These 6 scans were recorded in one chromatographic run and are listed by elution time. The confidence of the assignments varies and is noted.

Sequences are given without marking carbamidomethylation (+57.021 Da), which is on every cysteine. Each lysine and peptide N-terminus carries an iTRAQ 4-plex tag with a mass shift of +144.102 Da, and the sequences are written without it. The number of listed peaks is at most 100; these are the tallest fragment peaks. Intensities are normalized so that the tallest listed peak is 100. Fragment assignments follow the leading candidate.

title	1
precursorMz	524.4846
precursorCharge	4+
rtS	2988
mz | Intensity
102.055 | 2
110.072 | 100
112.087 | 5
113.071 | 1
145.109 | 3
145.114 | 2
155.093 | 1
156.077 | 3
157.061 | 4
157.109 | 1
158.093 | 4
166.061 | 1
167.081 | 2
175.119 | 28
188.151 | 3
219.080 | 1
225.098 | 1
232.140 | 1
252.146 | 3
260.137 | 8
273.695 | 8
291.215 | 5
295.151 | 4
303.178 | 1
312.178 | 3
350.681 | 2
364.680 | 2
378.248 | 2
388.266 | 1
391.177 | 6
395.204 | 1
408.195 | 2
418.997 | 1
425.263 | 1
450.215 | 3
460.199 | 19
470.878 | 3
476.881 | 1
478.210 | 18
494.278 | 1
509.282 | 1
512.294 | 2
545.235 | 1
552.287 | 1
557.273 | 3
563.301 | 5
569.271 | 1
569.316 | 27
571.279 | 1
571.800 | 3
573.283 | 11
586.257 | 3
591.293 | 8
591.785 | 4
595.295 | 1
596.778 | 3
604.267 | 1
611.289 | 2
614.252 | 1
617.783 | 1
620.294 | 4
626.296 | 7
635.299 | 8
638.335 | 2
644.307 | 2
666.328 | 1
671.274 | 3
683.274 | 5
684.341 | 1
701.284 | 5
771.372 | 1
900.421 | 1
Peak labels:
175.119  y_1+
312.178  y_2+
425.263  y_3+
512.294  y_4+
569.316  y_5+
684.341  y_6+
771.372  y_7+
900.421  y_8+
557.273  y_10++
260.137  b_1+
391.177  b_2+
478.210  b_3+
591.293  b_4+
364.680  b_5++
408.195  b_6++
157.109  y_1-H2O+
158.093  y_1-NH3+
295.151  y_2-NH3+
552.287  y_5-NH3+
666.328  y_6-H2O+
591.785  y_11-H3PO4++
635.299  y_12-H3PO4++
460.199  b_3-H2O+
573.283  b_4-H2O+
232.140  a_1+
450.215  a_3+
563.301  a_4+
219.080  int(MS)
225.098  int(HS)
395.204  int(GSIH)
102.055  imm. E
110.072  imm. H
112.087  imm. R-NH3
145.109  intact tag
Top candidate: DMSLHSS[Phospho]GRESN[Deamidated]GSIHR (prob. 0.90)

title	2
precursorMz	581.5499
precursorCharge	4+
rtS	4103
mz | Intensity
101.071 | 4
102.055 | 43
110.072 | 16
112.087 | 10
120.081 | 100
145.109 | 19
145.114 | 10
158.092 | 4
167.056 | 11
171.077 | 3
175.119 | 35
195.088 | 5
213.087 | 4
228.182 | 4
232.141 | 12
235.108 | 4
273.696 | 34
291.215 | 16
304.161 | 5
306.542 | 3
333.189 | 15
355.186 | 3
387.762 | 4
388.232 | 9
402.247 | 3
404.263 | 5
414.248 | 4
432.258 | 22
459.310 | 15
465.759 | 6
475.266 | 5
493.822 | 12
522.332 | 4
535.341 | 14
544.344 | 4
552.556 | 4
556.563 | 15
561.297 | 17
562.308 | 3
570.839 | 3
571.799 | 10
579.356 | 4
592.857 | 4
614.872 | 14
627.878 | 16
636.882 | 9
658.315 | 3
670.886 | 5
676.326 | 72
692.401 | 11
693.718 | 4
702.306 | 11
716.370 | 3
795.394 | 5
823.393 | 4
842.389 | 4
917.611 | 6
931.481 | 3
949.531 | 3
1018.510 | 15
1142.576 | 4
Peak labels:
175.119  y_1+
917.611  y_5+
459.310  y_5++
306.542  y_5+++
232.141  b_1+
333.189  b_2+
432.258  b_3+
561.297  b_4+
676.326  b_5+
823.393  b_6+
158.092  y_1-NH3+
493.822  y_6-H3PO4++
544.344  y_7-H3PO4++
636.882  y_9-H3PO4++
414.248  b_3-H2O+
658.315  b_5-H2O+
404.263  a_3+
795.394  a_6+
102.055  imm. E
112.087  imm. R-NH3
120.081  imm. F
145.109  intact tag
Top candidate: STVEDFEANTS[Phospho]PTKKR isolated at M+1 (prob. 0.95)

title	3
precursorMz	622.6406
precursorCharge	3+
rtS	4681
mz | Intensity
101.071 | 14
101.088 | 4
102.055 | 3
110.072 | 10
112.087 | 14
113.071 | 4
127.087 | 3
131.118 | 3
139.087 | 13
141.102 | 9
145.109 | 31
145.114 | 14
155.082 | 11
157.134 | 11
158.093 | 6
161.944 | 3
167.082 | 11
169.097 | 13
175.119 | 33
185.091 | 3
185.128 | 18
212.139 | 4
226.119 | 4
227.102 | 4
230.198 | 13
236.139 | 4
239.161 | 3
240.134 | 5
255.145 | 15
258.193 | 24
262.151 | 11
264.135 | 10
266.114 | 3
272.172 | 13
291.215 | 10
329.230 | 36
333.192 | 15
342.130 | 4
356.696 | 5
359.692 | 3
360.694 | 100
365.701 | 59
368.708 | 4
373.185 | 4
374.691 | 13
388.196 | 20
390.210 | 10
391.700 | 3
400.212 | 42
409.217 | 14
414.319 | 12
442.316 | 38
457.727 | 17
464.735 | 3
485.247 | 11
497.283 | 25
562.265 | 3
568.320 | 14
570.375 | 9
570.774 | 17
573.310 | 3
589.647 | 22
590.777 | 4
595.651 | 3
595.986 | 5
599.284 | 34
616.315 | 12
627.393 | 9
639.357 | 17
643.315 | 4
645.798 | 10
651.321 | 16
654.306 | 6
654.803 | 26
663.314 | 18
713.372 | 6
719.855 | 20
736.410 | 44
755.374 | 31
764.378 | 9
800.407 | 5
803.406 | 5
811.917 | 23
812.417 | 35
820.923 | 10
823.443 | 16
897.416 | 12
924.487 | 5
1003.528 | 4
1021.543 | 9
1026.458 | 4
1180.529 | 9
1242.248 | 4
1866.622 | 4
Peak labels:
175.119  y_1+
262.151  y_2+
390.210  y_3+
365.701  y_6++
258.193  b_1+
329.230  b_2+
442.316  b_3+
570.375  b_4+
627.393  b_5+
158.093  y_1-NH3+
373.185  y_3-NH3+
616.315  y_5-NH3+
713.372  y_6-NH3+
356.696  y_6-H2O++
400.212  y_7-H3PO4++
457.727  y_8-H3PO4++
570.774  y_10-H3PO4++
599.284  y_11-H3PO4++
663.314  y_12-H3PO4++
719.855  y_13-H3PO4++
755.374  y_14-H3PO4++
230.198  a_1+
414.319  a_3+
589.647  parent-H3PO4+++
342.130  int(PED)
101.071  imm. Q
102.055  imm. E
112.087  imm. R-NH3
145.109  intact tag
Top candidate: LAIQGPEDS[Phospho]PSRQSR isolated at M+1 (prob. 0.99)
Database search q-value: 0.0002

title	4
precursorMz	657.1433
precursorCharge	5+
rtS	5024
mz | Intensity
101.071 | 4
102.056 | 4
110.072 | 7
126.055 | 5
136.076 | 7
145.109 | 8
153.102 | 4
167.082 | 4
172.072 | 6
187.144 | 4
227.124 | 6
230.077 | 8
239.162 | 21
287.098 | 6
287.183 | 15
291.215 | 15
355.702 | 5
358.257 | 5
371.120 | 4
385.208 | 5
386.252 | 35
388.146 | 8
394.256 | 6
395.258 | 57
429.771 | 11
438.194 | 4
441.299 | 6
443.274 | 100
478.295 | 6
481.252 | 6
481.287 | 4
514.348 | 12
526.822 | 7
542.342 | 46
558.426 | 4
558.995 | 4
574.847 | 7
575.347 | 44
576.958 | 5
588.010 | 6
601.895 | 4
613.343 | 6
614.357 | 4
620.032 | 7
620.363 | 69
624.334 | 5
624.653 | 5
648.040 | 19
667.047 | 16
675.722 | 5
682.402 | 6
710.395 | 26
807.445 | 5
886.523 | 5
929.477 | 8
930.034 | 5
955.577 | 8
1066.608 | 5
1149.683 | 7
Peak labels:
291.215  y_1+
395.258  y_4++
624.334  y_8++
287.183  b_2+
386.252  b_3+
443.274  b_4+
542.342  b_5+
929.477  b_9+
429.771  y_5-H3PO4++
955.577  y_6-H3PO4+
478.295  y_6-H3PO4++
526.822  y_7-H3PO4++
1149.683  y_8-H3PO4+
575.347  y_8-H3PO4++
930.034  y_13-H3PO4++
682.402  b_7-H2O+
358.257  a_3+
514.348  a_5+
172.072  int(GN)
230.077  int(ND)
287.098  int(GND)
388.146  int(TGND)
613.343  int(PNKE)
710.395  int(PPNKE)
807.445  int(PPNKEP)
102.056  imm. E
145.109  intact tag
Top candidate: AAVGVTGNDITT[Phospho]PPNKEPPPS[Phospho]PEKK isolated at M+1 (prob. 0.75); else AAVGVTGNDIT[Phospho]TPPNKEPPPS[Phospho]PEKK isolated at M+1 (prob. 0.20)
The peaks do not settle the modification site.

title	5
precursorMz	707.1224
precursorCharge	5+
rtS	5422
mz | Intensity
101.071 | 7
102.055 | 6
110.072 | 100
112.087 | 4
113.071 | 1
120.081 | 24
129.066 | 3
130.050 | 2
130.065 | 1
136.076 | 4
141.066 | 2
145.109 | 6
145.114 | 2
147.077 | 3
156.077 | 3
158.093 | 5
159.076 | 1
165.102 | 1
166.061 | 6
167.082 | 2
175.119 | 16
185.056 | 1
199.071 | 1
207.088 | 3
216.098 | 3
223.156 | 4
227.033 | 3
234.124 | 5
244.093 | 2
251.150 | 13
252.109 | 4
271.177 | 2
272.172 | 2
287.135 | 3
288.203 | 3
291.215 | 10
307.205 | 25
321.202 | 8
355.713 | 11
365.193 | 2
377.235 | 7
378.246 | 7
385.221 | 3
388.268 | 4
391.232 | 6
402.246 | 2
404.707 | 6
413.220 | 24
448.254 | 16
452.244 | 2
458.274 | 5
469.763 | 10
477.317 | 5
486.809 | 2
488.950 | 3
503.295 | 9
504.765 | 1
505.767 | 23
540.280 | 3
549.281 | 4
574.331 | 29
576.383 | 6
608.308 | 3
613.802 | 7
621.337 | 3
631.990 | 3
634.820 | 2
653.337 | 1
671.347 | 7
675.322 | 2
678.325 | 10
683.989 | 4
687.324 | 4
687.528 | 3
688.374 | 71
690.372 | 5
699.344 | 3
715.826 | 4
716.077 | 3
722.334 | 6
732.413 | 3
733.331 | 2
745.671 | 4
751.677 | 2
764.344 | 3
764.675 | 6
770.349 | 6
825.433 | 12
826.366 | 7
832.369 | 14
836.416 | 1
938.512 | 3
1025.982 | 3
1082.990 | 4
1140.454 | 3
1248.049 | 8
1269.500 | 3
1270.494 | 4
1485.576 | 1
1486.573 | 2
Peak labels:
175.119  y_1+
288.203  y_2+
402.246  y_3+
503.295  y_4+
574.331  y_5+
688.374  y_6+
825.433  y_7+
413.220  y_7++
938.512  y_8+
469.763  y_8++
634.820  y_12++
321.202  b_3++
158.093  y_1-NH3+
271.177  y_2-NH3+
385.221  y_3-NH3+
671.347  y_6-NH3+
355.713  b_4-H3PO4++
391.232  b_5-H3PO4++
448.254  b_6-H3PO4++
505.767  b_7-H3PO4++
549.281  b_8-H3PO4++
613.802  b_9-H3PO4++
678.325  b_10-H3PO4++
1082.990  b_16-H3PO4++
1248.049  b_20-H3PO4++
687.324  parent-H3PO4^5
101.071  int(GA-CO)
129.066  int(GA)
216.098  int(TN)
223.156  int(LH-CO)
244.093  int(GAD)
251.150  int(LH)
252.109  int(HN)
287.135  int(NAT)
365.193  int(LHN)
102.055  imm. E
110.072  imm. H
112.087  imm. R-NH3
120.081  imm. F
145.109  intact tag
687.528  parent-H3PO4^5 13C
Top candidate: KSHS[Phospho]ANDSEEFFREDDSGADLHNATNLR isolated at M+1 (prob. 0.70); else KS[Phospho]HSANDSEEFFREDDSGADLHNATNLR isolated at M+1 (prob. 0.25)
The peaks do not settle the modification site.

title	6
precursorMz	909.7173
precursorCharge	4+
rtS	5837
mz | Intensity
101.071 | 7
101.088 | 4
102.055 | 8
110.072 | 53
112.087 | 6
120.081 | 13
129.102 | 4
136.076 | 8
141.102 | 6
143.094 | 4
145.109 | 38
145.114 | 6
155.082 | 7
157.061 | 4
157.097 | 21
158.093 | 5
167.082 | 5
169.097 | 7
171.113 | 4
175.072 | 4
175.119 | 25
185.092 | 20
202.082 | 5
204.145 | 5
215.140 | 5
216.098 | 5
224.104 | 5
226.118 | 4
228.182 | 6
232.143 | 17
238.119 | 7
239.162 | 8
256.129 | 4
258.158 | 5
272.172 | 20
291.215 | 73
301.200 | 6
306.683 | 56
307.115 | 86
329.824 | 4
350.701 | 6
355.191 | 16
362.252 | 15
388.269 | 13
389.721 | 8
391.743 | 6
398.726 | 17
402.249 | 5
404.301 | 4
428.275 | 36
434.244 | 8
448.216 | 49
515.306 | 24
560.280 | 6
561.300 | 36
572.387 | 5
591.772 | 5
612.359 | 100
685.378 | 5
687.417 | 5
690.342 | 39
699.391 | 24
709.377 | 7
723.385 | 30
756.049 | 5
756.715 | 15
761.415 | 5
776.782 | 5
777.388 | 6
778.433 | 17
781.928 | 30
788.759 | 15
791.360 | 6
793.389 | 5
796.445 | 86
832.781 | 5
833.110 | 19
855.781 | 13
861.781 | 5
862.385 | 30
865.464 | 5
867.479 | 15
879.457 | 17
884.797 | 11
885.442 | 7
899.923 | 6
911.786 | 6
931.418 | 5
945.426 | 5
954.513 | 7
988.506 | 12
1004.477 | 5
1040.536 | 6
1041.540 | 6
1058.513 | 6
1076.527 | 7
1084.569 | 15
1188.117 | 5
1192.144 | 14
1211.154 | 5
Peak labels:
291.215  y_1+
428.275  y_2+
515.306  y_3+
258.158  y_3++
612.359  y_4+
306.683  y_4++
699.391  y_5+
796.445  y_6+
398.726  y_6++
867.479  y_7+
434.244  y_7++
954.513  y_8+
1041.540  y_9+
232.143  b_1+
448.216  b_3+
561.300  b_4+
690.342  b_5+
862.385  b_7+
1076.527  b_9+
781.928  b_12++
1040.536  b_16++
756.049  b_18+++
778.433  y_6-H2O+
389.721  y_6-H2O++
945.426  b_8-H2O+
1058.513  b_9-H2O+
1084.569  b_18-H3PO4++
204.145  a_1+
141.102  int(AP-CO)
157.061  int(SS-H2O)
157.097  int(PS-CO)
167.082  int(PS-H2O)
169.097  int(AP)
175.072  int(SS)
185.092  int(PS)
202.082  int(NS)
215.140  int(TI)
216.098  int(TN)
238.119  int(SAP-H2O)
256.129  int(SAP)
102.055  imm. E
110.072  imm. H
112.087  imm. R-NH3
145.109  intact tag
Top candidate: SSELEGDTITLKPRPS[Phospho]ADLTNSSAPSPSHK isolated at M+1 (prob. 0.70); else SSELEGDTITLKPRPS[Phospho]ADLTN[Deamidated]SSAPSPSHK (prob. 0.10); else SSELEGDT[Phospho]ITLKPRPSADLTNSSAPSPSHK isolated at M+1 (prob. 0.10); else SSELEGDTIT[Phospho]LKPRPSADLTNSSAPSPSHK isolated at M+1 (prob. 0.05)

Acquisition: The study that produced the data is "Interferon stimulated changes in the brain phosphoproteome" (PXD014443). Sample: Mus musculus. The study asks how type I interferon (IFN-α) changes protein phosphorylation in the brain. Primary mouse microglia and astrocytes were treated with IFN-α for 0, 5, 15 and 30 min, and cerebella of transgenic GIFN39 mice with brain-targeted IFN-α production were compared with wild-type mice. Conditions were multiplexed with isobaric labels, and peptides were split into phospho-enriched and non-phosphorylated populations with HILIC fractionation. The sample: material: primary astrocytes; extract: singly phosphorylated peptides; fraction: 2. Digestion enzyme: trypsin. Data acquired on Q Exactive.